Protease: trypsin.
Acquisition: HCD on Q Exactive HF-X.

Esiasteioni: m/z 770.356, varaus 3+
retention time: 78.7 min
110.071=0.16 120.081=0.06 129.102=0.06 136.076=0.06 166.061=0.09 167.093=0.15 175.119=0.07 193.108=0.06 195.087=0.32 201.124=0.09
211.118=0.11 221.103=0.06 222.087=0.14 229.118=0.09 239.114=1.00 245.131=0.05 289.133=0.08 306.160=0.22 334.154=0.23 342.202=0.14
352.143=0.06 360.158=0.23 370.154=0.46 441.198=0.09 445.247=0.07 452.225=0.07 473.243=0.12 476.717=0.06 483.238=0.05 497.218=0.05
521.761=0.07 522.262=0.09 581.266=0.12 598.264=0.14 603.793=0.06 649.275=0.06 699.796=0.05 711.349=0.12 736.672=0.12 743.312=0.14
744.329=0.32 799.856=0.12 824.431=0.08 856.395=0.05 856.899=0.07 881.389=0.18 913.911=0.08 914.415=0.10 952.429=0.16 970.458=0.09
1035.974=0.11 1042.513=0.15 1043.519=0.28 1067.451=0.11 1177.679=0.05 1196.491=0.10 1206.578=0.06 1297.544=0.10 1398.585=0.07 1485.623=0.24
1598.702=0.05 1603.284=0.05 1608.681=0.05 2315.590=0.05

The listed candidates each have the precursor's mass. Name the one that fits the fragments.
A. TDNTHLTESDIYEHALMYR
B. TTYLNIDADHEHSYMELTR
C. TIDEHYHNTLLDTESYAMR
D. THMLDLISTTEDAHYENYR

Choice D (THMLDLISTTEDAHYENYR). Count the b and y ions that match: 1 for A, 1 for B, 2 for C and 28 for D.

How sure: 0.99
Annotation: {"110.071": "imm. H", "136.076": "imm. Y", "175.119": "y1", "201.124": "internal IS", "211.118": "a2", "221.103": "b2-H2O", "229.118": "internal LD", "239.114": "b2", "245.131": "internal ML", "342.202": "internal LDL", "352.143": "b3-H2O", "360.158": "internal MLD", "370.154": "b3", "441.198": "y6²⁺", "452.225": "y3", "473.243": "internal MLDL", "476.717": "y7²⁺", "483.238": "b4", "497.218": "internal HMLD", "581.266": "y4", "598.264": "b5", "649.275": "y10²⁺", "699.796": "y11²⁺", "711.349": "b6", "736.672": "y18³⁺", "743.312": "y12²⁺", "744.329": "y5", "799.856": "y13²⁺", "824.431": "b7", "856.395": "y14²⁺", "856.899": "y14²⁺ M+1", "881.389": "y6", "913.911": "y15²⁺", "914.415": "y15²⁺ M+1", "952.429": "y7", "970.458": "y16²⁺", "1035.974": "y17²⁺", "1067.451": "y8", "1196.491": "y9", "1297.544": "y10", "1398.585": "y11", "1485.623": "y12", "1598.702": "y13"}